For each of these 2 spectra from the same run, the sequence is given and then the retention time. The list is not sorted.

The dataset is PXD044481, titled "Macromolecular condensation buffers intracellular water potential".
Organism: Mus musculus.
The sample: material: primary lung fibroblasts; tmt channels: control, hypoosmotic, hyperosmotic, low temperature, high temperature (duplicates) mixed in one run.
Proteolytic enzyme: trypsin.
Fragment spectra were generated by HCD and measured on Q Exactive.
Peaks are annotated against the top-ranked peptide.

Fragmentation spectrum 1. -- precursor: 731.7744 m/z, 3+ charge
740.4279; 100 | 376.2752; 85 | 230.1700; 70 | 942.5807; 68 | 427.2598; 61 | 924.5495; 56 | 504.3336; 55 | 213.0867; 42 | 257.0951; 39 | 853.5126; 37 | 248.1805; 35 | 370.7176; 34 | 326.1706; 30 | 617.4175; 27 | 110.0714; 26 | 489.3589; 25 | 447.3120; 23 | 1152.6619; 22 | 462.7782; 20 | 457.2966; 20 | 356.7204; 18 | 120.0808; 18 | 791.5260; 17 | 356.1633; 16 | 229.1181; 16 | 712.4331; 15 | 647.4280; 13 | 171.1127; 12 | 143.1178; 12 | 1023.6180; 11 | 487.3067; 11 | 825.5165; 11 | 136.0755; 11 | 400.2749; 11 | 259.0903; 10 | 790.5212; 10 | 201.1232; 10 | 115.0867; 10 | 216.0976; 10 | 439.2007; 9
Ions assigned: 376.2752 y1, 504.3336 y2, 617.4175 y3, 942.5807 y6, 400.2749 b2, 457.2966 b3, 740.4279 b5, 853.5126 b6, 924.5495 b7, 1023.6180 b8, 1152.6619 b9, 487.3067 y2-NH3, 712.4331 a5, 825.5165 a6, 143.1178 int(LG-CO), 171.1127 int(LG), 201.1232 int(VE-CO), 213.0867 int(PD), 229.1181 int(VE), 326.1706 int(EVP), 230.1700 tag ion
Candidate: (+229.16)-GLGPWLAVEVPDLIQK(+229.16)
Probability correct: 0.99
tR = 147.9 min

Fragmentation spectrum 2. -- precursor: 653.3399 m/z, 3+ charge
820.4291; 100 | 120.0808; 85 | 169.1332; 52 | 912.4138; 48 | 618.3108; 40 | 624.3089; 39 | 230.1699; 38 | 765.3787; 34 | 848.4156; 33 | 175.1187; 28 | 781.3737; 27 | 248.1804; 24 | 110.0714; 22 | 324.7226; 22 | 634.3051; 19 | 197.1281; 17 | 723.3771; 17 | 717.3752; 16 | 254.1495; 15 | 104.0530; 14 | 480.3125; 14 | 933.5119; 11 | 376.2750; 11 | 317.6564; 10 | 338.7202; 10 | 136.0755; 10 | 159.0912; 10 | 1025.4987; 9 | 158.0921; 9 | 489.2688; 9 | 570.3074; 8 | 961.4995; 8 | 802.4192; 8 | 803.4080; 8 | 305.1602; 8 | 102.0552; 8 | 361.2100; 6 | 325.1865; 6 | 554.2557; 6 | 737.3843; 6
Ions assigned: 175.1187 y1, 624.3089 y6, 723.3771 y7, 820.4291 y8, 933.5119 y9, 361.2100 b1, 489.2688 b2, 618.3108 b3, 765.3787 b4, 912.4138 b5, 1025.4987 b6, 158.0921 y1-NH3, 305.1602 y2-NH3, 802.4192 y8-H2O, 803.4080 y8-NH3, 848.4156 b5-CH4SO, 961.4995 b6-CH4SO, 737.3843 a4, 169.1332 int(PV-CO), 197.1281 int(PV), 254.1495 int(PVG), 325.1865 int(PVGA), 102.0552 Imm-E, 104.0530 Imm-M, 120.0808 Imm-F, 230.1699 tag ion
Candidate: (+229.16)-MQEFM(+15.99)ILPVGASSFR
Probability correct: 0.98
tR = 141.2 min